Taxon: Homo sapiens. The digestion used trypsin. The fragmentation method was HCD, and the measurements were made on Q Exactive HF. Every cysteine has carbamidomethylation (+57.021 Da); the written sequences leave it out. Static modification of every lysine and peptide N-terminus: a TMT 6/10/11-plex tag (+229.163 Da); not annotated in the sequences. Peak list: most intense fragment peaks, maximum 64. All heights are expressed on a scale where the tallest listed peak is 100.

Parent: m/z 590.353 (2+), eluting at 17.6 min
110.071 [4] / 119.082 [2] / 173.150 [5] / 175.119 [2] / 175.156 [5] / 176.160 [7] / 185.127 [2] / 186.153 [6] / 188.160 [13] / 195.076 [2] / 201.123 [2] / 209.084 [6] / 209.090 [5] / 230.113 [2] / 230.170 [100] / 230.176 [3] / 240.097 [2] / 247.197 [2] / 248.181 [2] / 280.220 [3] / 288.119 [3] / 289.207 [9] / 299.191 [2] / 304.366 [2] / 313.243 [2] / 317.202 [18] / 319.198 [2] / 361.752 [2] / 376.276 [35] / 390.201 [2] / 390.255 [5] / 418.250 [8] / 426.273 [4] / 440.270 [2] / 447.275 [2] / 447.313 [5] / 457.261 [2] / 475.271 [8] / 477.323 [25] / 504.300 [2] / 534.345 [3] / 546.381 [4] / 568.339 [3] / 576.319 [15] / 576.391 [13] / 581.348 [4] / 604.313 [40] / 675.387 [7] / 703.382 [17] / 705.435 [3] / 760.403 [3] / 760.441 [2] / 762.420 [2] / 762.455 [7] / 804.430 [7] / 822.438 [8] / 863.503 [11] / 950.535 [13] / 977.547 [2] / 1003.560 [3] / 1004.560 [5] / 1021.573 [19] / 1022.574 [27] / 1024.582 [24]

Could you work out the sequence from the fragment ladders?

Precursor neutral mass is 1178.691 Da (m/z 590.353, charge state 2+).

Take water plus a proton (19.018) as the start and read the y series from the C-terminus:
y1 376.276: +357.258 = K(+229.16)
y2 477.323: +101.047 = T
y3 576.391: +99.068 = V
y4 705.435: +129.044 = E
y5 762.455: +57.020 = G
y6 863.503: +101.048 = T
Gap between the last y ion and the whole peptide (MH+): 316.20 = S with the terminal +229.16

b ions: N-terminus first, starting mass one proton (1.007):
b1 317.202: +316.195 = S with the terminal +229.16
b2 418.250: +101.048 = T
b3 475.271: +57.021 = G
b4 604.313: +129.042 = E
b5 703.382: +99.069 = V
b6 804.430: +101.048 = T
Last b ion to MH+ minus water: 357.26 = K(+229.16)

Matched to STGEVTK, 1178.691 Da calc.

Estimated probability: 0.99
Explained peaks: 376.28 = y1; 477.32 = y2; 576.39 = y3; 705.44 = y4; 762.46 = y5; 863.50 = y6; 317.20 = b1; 418.25 = b2; 475.27 = b3; 604.31 = b4; 703.38 = b5; 804.43 = b6; 457.26 = b3-H2O; 289.21 = a1; 390.26 = a2; 447.28 = a3; 576.32 = a4; 675.39 = a5; 581.35 = p-H2O 2+; 288.12 = internal-TGE; 230.17 = whole tag